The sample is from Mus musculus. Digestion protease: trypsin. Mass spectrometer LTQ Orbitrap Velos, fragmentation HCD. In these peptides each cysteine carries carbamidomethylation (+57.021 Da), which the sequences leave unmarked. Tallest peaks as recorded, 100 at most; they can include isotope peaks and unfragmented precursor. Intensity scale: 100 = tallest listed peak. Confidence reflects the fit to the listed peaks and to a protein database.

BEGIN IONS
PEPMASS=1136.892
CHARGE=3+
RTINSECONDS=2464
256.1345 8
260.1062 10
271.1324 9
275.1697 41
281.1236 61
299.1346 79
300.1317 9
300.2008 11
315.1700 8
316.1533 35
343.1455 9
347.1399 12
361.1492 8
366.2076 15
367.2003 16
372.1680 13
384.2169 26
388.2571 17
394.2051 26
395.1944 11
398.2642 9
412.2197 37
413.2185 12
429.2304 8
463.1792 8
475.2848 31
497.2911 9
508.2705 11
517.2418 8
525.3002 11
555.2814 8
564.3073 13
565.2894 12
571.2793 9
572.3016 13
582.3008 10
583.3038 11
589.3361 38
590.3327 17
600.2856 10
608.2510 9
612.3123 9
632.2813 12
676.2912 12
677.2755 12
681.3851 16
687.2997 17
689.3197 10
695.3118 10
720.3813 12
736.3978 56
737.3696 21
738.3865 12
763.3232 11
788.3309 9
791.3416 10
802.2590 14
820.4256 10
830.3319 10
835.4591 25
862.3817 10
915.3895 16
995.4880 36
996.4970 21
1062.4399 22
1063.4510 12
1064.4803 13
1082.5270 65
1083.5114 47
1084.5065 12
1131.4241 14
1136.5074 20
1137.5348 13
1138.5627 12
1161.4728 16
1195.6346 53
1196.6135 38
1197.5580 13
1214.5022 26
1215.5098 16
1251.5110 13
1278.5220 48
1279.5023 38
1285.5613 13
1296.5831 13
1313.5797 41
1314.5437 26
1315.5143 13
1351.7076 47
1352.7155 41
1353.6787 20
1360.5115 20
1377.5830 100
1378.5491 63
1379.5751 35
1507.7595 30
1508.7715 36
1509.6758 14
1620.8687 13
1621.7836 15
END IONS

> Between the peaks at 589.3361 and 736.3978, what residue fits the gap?
The step is 147.0617; phenylalanine (F) has residue mass 147.0684 and matches it.

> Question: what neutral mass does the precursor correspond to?
3407.654 Da, i.e. (m/z − 1.00728) × 3.

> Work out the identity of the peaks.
[(275.1697, "y3"), (388.2571, "y4"), (475.2848, "y5"), (589.3361, "y6"), (736.3978, "y7"), (835.4591, "y8"), (995.4880, "y9"), (1082.5270, "y10"), (1195.6346, "y11"), (1351.7076, "y13"), (1620.8687, "y16"), (316.1533, "b3"), (463.1792, "b4"), (1131.4241, "b10"), (1278.5220, "b11"), (1377.5830, "b12"), (572.3016, "y6-NH3"), (1214.5022, "b11-CH4SO"), (1313.5797, "b12-CH4SO"), (281.1236, "PNS-H2O internal"), (299.1346, "PNS internal"), (347.1399, "SCV internal"), (372.1680, "SHF internal"), (412.2197, "PNSL internal"), (525.3002, "PNSLI internal"), (996.4970, "y9 iso1"), (1215.5098, "b11-CH4SO iso1"), (1352.7155, "y13 iso1")]

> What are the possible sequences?
SEVM(ox)NNSESHFVPNSLIGVGVLSCVFNSLAGK
Certainty: 99%

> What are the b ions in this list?
b3, b4, b10, b11 and b12.

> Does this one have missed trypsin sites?
The peptide contains none.

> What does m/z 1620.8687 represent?
That's y16 at m/z 1620.8687, in other words the last 16 residues (IGVGVLSCVFNSLAGK), charge 1+.